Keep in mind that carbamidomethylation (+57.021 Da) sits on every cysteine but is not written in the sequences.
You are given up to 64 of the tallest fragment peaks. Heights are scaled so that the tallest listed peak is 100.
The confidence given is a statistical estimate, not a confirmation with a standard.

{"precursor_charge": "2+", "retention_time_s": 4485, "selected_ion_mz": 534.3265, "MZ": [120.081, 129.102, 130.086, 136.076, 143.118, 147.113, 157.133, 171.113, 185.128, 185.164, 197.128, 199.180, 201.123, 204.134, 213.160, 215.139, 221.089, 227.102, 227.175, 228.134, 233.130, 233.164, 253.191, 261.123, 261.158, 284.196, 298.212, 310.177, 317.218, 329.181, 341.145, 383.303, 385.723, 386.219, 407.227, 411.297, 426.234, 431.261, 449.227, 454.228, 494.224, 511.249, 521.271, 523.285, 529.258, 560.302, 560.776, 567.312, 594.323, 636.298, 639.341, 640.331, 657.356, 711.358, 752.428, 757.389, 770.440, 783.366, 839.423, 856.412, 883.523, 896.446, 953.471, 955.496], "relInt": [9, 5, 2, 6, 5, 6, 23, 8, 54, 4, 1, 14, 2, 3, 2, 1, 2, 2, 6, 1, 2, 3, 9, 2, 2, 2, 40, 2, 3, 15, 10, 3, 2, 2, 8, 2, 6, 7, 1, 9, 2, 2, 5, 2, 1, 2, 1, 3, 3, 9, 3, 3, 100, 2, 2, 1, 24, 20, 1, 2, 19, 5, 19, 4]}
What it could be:
- LALLPENIGK [99%]
PTMs: none; Elemental formula: C49H86N12O14; Precursor error: -0.2 ppm; Protein: Cysteine synthase (cysK, A0A412P770); Precursor neutral mass: 1066.638 Da; Order not fixed by the main ion series: L1-A2
Ions assigned:
| m/z | ion |
|---|---|
| 129.102 | y1-H2O |
| 130.086 | y1-NH3 |
| 147.113 | y1 |
| 157.133 | a2 |
| 185.128 | b2 |
| 199.180 | int. LL-CO |
| 204.134 | y2 |
| 227.102 | int. PE |
| 227.175 | int. LL |
| 228.134 | int. NI |
| 298.212 | b3 |
| 317.218 | y3 |
| 329.181 | y6(2+) |
| 341.145 | int. PEN |
| 383.303 | a4 |
| 385.723 | y7(2+) |
| 411.297 | b4 |
| 431.261 | y4 |
| 454.228 | int. LPEN |
| 511.249 | int. PENIG |
| 560.302 | y5 |
| 639.341 | y6-H2O |
| 640.331 | y6-NH3 |
| 657.356 | y6 |
| 752.428 | y7-H2O |
| 770.440 | y7 |
| 883.523 | y8 |
Probably mixed in: LGLFDNPYK (2+, m/z 533.78): b2 171.113, b3 284.196, y2 310.177, y3 407.227, y4 521.271, y5 636.298, b7 757.389, y6 783.366, y7 896.446, y8 953.471

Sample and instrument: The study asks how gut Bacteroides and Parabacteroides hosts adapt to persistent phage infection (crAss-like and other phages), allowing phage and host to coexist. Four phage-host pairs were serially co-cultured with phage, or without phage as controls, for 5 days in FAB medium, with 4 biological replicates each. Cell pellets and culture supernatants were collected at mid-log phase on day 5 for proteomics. Proteolysis was carried out with trypsin. Instrument: Orbitrap Exploris 480 (fragmentation by HCD).